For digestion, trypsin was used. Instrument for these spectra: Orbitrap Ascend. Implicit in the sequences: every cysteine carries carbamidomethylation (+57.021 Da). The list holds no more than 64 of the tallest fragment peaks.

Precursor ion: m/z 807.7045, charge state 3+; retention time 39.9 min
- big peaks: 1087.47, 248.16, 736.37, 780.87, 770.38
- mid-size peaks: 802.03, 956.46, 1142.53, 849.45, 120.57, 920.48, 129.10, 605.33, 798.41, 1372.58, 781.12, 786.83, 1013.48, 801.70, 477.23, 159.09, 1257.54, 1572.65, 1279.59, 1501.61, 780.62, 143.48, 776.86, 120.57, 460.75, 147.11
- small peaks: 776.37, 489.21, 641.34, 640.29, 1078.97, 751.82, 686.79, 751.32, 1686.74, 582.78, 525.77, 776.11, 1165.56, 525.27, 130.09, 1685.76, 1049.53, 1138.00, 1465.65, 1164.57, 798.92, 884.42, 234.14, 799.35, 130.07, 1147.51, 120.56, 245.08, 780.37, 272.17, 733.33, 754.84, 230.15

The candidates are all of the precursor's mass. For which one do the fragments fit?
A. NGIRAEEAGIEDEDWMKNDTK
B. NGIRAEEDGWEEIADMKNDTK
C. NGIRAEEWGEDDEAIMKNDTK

Choice C, NGIRAEEWGEDDEAIMKNDTK.

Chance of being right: 0.98
Explained peaks: {"y1-H2O": 129.10, "y1-NH3": 130.09, "y1": 147.11, "immonium W": 159.09, "y2-H2O": 230.15, "internal ED": 245.08, "y2": 248.16, "y8^2": 460.75, "y4": 477.23, "internal MKND": 489.21, "y9^2": 525.27, "y9^2 M+1": 525.77, "y10^2": 582.78, "y5": 605.33, "y11^2": 640.29, "b6": 641.34, "b12^2": 686.79, "y13^2": 733.33, "y6": 736.37, "b13^2": 751.32, "b13^2 M+1": 751.82, "b7": 770.38, "b14^2": 786.83, "p-H2O^3": 801.70, "p-NH3^3": 802.03, "y7": 849.45, "y8": 920.48, "b8": 956.46, "b9": 1013.48, "y9": 1049.53, "b19-NH3^2": 1078.97, "b19^2": 1087.47, "b20^2": 1138.00, "b10": 1142.53, "y10": 1164.57, "b11": 1257.54, "y11": 1279.59, "b12": 1372.58, "y13": 1465.65, "b13": 1501.61, "b14": 1572.65, "b15": 1685.76}